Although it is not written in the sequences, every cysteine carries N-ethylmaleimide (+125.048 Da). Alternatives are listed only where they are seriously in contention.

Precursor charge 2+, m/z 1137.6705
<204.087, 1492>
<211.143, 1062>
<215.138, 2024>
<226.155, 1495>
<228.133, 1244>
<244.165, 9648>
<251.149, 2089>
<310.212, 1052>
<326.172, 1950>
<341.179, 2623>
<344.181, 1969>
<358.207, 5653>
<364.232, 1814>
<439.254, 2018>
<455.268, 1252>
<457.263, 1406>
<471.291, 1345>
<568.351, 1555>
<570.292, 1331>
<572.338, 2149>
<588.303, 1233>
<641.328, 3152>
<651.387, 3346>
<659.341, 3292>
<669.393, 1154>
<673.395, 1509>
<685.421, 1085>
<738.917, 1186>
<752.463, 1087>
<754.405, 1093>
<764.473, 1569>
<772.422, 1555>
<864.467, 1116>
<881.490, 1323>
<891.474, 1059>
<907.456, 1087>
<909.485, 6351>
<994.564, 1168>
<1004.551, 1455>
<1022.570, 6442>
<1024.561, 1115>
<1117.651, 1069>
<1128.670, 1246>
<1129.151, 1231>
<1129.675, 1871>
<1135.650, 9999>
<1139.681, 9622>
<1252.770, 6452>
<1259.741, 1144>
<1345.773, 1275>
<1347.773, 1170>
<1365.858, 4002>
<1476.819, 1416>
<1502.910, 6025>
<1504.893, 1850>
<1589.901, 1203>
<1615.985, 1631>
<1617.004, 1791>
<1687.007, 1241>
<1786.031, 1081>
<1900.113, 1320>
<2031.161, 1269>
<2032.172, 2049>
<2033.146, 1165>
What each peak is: 211.143 (int(IP)), 215.138 (a2), 226.155 (y2-H2O), 228.133 (int(IN)), 244.165 (y2), 251.149 (int(LH)), 326.172 (b3-H2O), 341.179 (y3-NH3), 344.181 (b3), 358.207 (y3), 364.232 (int(LHI)), 439.254 (b4-H2O), 455.268 (int(IPLM)), 457.263 (b4), 471.291 (y4), 568.351 (int(PLMLL)), 570.292 (b5-H2O), 572.338 (y5), 588.303 (b5), 641.328 (b6-H2O), 659.341 (b6), 669.393 (int(PLMLLT)), 673.395 (b12^2+), 685.421 (y6), 738.917 (b13^2+), 754.405 (b7-H2O), 772.422 (b7), 881.490 (a8), 891.474 (b8-H2O), 909.485 (b8), 994.564 (a9), 1004.551 (b9-H2O), 1022.570 (b9), 1117.651 (b10-H2O), 1128.670 (precursor-H2O^2+), 1129.151 (precursor-NH3^2+), 1135.650 (b10), 1139.681 (y10), 1252.770 (y11), 1345.773 (b12), 1365.858 (y12), 1476.819 (b13), 1502.910 (y13), 1589.901 (b14), 1615.985 (y14), 1687.007 (y15), 1786.031 (b16-H2O), 2031.161 (b18), 2032.172 (y18)
Top candidate: ELTLMALHIIPLMLLTINPK, probability 0.99
Molecular formula: C106H184N24O26S2
Error: +0.4 ppm
Intensity explained: 85%
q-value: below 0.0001
Residues whose order the peaks leave open: E1-L2, P11-L12, P19-K20

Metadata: The sample material stems from Rattus norvegicus. Sample details: material: cardiac mitochondria; treatment: ex vivo ischemia-reperfusion; medium: hyperglycemic Krebs-Henseleit buffer. Proteins were subjected to digestion with trypsin. Run on Q Exactive HF.